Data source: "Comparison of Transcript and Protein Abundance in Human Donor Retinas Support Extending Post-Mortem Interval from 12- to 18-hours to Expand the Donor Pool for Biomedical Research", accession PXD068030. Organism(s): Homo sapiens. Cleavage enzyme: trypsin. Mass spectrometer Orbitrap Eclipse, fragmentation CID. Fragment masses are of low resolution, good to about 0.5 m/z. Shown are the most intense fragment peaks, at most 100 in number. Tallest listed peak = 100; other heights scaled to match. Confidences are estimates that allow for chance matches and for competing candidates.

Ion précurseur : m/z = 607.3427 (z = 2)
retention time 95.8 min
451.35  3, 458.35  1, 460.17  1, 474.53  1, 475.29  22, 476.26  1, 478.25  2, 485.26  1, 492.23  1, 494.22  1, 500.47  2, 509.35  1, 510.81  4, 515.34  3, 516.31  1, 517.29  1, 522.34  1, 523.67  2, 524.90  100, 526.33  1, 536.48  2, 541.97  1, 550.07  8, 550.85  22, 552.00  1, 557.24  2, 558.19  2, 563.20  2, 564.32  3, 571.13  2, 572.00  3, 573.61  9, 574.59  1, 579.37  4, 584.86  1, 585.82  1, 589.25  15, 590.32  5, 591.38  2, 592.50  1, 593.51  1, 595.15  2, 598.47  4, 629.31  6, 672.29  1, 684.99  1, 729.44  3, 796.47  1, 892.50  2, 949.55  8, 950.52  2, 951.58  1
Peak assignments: 515.34: b2 +[TMTpro]-LP | 729.44: b4 +DV | 892.50: b5 +Y | 949.55: b6 +G | 598.47: precursor-H2O++ | 516.31: b2 iso1 | 950.52: b6 iso1
Potential peptides: {"[TMTpro]-LPDVYGVF": "80%"}
Precursor neutral mass: 1212.671 Da